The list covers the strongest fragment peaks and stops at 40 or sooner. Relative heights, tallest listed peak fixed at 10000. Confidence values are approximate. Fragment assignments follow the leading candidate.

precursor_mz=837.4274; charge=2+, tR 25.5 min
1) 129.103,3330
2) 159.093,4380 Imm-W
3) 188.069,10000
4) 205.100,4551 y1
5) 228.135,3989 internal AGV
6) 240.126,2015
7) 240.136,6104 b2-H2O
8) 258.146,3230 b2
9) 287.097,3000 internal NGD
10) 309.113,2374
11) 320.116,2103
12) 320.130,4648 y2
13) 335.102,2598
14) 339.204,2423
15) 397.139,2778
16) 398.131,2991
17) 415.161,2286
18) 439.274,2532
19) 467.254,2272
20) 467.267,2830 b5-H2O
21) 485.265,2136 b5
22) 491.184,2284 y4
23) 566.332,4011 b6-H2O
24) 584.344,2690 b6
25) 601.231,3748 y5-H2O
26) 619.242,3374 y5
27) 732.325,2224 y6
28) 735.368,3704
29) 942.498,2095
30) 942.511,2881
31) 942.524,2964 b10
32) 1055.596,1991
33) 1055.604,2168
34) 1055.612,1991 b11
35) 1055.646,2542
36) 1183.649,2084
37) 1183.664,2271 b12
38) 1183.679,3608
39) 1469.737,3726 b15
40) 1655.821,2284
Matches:
#1 EKAGVVSTGLIQNGDW [99%]
PTMs: none
Theoretical neutral mass: 1672.8420 Da
Error: -1.1 ppm
Explained intensity: 51%
Precursor neutral mass: 1672.840 Da
Order not shown by the fragments: E1-K2, A3-V5, S7-L10, N13-G14

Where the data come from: The sample is from Homo sapiens. Conditions of this sample: run type: fraction series; strain: IHW09052; material: HLA-homozygous B lymphoblastoid cells; medium: RPMI with 15% fetal bovine serum and sodium pyruvate; extract: HLA-DQ-bound peptides (SPVL3 antibody affinity eluate); fraction: RP-HPLC fraction 22. A protease was not used on the sample before the peptides were measured. The experiment used TripleTOF 5600 as its mass spectrometer.